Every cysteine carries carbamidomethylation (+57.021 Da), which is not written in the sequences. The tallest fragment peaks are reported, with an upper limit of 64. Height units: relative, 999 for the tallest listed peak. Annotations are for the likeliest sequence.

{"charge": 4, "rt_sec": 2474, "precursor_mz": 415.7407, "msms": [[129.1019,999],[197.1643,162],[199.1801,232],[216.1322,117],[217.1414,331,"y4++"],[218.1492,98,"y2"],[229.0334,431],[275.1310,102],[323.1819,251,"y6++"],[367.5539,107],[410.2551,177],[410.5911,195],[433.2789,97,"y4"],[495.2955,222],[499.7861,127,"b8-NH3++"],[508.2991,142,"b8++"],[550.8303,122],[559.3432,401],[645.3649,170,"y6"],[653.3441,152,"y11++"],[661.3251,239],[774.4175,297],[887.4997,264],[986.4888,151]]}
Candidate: KLILERFDPDSKKA
Match probability: 90%
PTMs: none
Elemental formula: C75H126N20O22
Intensity explained: 24%
Protein match: Endoplasmic reticulum junction formation protein lunapark (LNPK, Q9C0E8)

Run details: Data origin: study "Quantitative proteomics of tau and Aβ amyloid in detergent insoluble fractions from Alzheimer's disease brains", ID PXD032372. The biological material was derived from Homo sapiens. Conditions of this sample: material: frontal cortex; clinical group: Alzheimer's disease. Proteolysis: Lys-N. Instrument: Orbitrap Eclipse, HCD.